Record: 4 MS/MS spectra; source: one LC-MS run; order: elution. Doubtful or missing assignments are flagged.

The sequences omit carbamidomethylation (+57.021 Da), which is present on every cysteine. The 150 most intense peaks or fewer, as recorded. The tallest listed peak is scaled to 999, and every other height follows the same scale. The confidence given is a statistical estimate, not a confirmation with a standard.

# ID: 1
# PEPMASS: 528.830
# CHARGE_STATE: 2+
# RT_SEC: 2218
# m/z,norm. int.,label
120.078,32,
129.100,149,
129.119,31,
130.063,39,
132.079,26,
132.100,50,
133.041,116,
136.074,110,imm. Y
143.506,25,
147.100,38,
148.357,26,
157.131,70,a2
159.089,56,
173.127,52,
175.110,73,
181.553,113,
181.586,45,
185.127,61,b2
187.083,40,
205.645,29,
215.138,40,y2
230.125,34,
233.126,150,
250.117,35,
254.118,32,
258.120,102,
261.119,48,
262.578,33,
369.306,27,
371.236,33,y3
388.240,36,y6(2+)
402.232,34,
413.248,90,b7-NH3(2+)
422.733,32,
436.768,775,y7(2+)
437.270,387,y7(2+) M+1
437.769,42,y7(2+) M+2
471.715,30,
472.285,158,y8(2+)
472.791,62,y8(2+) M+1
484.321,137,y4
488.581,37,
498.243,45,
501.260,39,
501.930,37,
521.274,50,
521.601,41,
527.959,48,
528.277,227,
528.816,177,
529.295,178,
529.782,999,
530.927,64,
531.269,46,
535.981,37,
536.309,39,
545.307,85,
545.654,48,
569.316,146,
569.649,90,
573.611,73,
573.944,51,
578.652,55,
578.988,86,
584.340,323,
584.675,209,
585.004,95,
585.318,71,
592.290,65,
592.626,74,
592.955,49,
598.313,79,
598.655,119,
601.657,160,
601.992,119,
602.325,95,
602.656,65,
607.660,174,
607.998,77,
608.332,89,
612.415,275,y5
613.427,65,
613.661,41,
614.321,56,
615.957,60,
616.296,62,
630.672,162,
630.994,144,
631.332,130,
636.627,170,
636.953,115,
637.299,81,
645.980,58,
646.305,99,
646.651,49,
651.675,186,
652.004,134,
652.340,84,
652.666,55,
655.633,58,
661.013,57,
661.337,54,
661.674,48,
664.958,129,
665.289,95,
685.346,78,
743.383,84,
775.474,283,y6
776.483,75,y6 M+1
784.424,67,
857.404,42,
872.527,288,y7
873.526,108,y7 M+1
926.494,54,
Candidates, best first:
1. LAPYKLRPV: almost certain
Cleavages seen: 7 of 8 | Organism: Homo sapiens

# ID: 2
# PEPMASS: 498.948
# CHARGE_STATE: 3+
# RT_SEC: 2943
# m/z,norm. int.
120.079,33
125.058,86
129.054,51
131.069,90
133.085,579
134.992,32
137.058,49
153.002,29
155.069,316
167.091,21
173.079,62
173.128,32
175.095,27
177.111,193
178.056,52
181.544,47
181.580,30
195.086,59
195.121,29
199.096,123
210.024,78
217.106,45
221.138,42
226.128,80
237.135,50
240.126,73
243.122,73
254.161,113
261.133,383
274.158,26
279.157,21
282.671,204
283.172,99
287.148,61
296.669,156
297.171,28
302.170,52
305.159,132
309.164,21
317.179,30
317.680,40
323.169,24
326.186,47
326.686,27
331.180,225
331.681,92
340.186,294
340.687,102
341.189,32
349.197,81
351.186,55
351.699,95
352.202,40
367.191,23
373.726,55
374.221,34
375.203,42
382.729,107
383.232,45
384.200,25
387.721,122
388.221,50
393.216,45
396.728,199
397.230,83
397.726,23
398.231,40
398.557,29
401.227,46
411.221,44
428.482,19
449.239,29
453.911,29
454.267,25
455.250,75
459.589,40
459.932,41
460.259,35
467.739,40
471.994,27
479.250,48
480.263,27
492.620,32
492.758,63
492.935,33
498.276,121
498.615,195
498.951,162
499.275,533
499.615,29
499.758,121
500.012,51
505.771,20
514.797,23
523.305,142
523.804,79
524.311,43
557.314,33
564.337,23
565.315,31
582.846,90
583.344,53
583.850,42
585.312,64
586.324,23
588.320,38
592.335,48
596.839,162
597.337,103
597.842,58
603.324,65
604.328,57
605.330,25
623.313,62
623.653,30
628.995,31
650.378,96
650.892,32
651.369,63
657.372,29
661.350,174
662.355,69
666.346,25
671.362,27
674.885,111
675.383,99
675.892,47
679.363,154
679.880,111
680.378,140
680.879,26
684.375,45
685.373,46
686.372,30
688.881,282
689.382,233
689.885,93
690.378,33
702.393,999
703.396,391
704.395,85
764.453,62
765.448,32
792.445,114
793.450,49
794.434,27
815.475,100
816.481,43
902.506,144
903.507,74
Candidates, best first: no peptide assigned
A peptide near this m/z would explain some peaks: GHRQLSLPRFPSV/3 at m/z 498.61, with b2 = 195.086, y3 = 302.170, b3 = 351.186, y4 = 449.239, b4 = 479.250, b5 = 592.335, b6 = 679.363, y6 = 702.393, b7 = 792.445, y7 = 815.475, y8 = 902.506

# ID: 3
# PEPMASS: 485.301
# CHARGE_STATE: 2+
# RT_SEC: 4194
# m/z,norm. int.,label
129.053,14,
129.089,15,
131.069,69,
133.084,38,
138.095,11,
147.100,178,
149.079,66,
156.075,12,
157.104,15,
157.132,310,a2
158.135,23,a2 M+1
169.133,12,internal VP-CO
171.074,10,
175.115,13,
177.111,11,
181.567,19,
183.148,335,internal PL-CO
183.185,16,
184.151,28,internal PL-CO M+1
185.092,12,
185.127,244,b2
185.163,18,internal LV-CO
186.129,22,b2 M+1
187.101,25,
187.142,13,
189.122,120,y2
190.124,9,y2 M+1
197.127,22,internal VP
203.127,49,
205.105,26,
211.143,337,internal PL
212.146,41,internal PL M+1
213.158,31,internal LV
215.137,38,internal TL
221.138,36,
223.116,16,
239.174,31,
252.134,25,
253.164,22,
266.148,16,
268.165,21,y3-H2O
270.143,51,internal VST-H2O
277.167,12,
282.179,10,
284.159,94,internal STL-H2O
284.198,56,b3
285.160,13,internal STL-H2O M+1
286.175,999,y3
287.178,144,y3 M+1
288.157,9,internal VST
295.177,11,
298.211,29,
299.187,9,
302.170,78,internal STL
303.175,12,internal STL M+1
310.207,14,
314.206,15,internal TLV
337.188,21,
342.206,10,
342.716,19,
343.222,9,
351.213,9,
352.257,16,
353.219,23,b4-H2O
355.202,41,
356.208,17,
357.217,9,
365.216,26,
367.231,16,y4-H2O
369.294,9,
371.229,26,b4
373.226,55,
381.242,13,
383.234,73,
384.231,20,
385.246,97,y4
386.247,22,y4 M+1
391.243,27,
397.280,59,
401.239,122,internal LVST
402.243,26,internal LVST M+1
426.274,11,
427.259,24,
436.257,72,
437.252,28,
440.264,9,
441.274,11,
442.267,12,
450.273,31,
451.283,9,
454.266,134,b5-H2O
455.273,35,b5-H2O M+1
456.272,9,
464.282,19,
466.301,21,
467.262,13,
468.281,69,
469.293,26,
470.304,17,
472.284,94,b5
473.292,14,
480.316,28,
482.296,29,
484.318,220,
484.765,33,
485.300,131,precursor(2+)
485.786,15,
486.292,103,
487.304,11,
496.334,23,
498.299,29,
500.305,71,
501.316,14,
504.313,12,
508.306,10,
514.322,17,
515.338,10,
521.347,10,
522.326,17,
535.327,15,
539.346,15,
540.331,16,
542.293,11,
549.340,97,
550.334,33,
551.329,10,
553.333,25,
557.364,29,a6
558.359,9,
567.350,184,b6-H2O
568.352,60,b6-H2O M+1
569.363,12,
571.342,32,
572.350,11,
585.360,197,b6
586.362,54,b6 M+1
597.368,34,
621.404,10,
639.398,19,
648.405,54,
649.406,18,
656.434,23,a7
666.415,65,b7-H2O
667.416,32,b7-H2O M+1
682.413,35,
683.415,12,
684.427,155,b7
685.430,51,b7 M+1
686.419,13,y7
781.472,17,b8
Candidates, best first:
1. ALVSTLVPLG: almost certain
Cleavages seen: 7 of 9 | Organism: Homo sapiens

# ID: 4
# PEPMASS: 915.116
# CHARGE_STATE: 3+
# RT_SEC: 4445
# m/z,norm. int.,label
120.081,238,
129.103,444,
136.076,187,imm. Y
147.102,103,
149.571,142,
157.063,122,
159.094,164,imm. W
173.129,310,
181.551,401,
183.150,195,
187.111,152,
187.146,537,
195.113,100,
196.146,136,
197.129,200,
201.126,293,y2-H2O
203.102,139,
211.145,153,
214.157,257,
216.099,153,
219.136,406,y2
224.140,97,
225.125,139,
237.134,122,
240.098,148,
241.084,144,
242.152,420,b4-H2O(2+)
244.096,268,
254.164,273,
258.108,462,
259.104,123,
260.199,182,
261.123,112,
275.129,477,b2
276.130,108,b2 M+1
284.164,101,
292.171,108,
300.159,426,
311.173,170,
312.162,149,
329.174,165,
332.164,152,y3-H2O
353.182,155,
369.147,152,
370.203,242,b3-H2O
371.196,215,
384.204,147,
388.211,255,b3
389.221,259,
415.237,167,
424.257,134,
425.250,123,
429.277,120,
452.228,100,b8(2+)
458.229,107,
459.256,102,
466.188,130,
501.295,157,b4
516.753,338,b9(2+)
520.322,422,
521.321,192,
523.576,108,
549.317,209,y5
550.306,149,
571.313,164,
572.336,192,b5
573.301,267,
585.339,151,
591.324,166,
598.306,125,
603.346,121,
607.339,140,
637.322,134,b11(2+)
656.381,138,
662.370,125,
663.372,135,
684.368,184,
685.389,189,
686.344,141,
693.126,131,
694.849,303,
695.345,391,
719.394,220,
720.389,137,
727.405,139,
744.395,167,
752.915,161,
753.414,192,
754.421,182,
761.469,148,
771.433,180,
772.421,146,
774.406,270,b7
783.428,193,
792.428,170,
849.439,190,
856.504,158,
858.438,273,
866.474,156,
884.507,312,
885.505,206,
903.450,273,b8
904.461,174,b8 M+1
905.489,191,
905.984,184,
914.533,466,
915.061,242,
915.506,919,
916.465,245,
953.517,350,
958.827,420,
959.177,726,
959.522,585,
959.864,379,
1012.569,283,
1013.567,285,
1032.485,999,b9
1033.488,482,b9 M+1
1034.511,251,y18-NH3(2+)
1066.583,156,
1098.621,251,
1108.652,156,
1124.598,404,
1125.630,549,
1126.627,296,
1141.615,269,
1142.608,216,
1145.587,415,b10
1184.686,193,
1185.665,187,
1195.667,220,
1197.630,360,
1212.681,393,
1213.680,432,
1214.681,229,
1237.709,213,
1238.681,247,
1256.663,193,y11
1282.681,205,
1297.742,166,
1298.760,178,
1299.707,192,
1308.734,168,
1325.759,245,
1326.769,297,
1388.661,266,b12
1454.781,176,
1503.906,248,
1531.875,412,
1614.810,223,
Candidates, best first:
1. HHLLASDEEIQDVSGTWYLKAMTV: highly likely
Cleavages seen: 13 of 23

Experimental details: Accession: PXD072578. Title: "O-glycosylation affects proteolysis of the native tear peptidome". Taxonomy: Homo sapiens. Recorded for this sample: material: tear fluid; extract: endogenous peptides (10 kDa filtrate). Protease digestion: not performed. Setup: Orbitrap Eclipse, HCD.